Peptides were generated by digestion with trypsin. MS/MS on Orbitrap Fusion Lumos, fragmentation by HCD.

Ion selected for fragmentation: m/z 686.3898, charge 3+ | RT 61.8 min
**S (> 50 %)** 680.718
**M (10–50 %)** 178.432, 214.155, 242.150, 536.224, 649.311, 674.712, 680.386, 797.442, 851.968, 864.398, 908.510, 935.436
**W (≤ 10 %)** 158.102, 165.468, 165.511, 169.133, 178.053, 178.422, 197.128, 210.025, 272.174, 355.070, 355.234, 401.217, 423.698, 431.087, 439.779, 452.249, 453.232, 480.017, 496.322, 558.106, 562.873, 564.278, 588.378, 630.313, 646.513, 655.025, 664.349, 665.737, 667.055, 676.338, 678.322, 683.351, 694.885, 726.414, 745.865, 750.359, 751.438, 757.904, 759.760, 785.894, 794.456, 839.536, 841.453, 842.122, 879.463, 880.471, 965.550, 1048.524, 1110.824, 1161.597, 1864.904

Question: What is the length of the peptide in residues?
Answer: Number of residues: 18.

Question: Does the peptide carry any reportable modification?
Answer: Yes, it carries carbamidomethylation on C15.

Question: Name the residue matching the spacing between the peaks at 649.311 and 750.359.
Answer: The gap amounts to 101.048; the matching residue is threonine (T) at residue mass 101.048.

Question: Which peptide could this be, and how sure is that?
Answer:
- QLLDAKVKLIANTLC[Carbamidomethyl]NSR, 99%

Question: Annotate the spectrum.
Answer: 680.718 (precursor-NH3³⁺) | 680.386 (precursor-H2O³⁺) | 935.436 (y8) | 908.510 (y16²⁺) | 649.311 (y5) | 864.398 (y7) | 214.155 (a2) | 536.224 (y4) | 851.968 (y15²⁺) | 242.150 (b2) | 750.359 (y6) | 794.456 (y14²⁺) | 1048.524 (y9) | 588.378 (b11-H2O²⁺) | 453.232 (b4-NH3) | 1161.597 (y10) | 496.322 (b9-H2O²⁺) | 751.438 (b7-NH3) | 439.779 (b8-H2O²⁺) | 694.885 (y12²⁺) | 423.698 (y7-H2O²⁺) | 355.234 (b3) | 452.249 (b4-H2O)

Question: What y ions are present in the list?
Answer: y4, y5, y6, y7, y8, y9, y10, y12, y14, y15 and y16.

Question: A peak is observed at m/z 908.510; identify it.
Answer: For m/z 908.510, the assignment is y16²⁺: the last 16 residues (LDAKVKLIANTLCNSR), charge 2+.